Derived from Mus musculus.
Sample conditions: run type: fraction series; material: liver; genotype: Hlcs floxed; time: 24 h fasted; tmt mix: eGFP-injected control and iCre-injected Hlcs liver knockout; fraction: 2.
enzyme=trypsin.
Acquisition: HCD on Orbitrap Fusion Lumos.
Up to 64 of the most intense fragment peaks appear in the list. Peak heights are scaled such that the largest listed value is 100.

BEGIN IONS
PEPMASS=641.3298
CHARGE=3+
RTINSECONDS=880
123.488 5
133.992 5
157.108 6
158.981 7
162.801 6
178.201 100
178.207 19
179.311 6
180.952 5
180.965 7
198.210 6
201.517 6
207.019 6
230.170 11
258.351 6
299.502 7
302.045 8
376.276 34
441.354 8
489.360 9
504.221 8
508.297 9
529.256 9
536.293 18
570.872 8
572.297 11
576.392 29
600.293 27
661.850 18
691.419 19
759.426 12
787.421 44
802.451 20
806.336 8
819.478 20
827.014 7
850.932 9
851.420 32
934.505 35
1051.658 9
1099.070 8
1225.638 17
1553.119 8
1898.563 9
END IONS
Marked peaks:
- 787.421: b8-CH4SO
- 934.505: y6
- 376.276: y1
- 851.420: b8
- 576.392: y3
- 600.293: b5
- 819.478: y5
- 802.451: y5-NH3
- 691.419: y4
- 536.293: b5-CH4SO
- 661.850: y10++
- 1225.638: y9
- 572.297: a5
- 230.170: intact tag
- 529.256: b4
- 489.360: y2
- 504.221: int(PPGHD)
Rank 1: RPM(ox)QAPPGHDQDSLK(tmt)
Probability: 0.95
Modified residues: oxidation on M3 and a TMT 6/10/11-plex tag on K15 | Elemental formula: C78[13C]4H133N24[15N]O26S | Calculated monoisotopic mass: 1920.9679 Da | Mass error: -0.2 ppm | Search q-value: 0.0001 | Protein match: Golgi-associated PDZ and coiled-coil motif-containing protein (Gopc, Q8BH60) | Species: Mus musculus | Observed mass: 1920.968 Da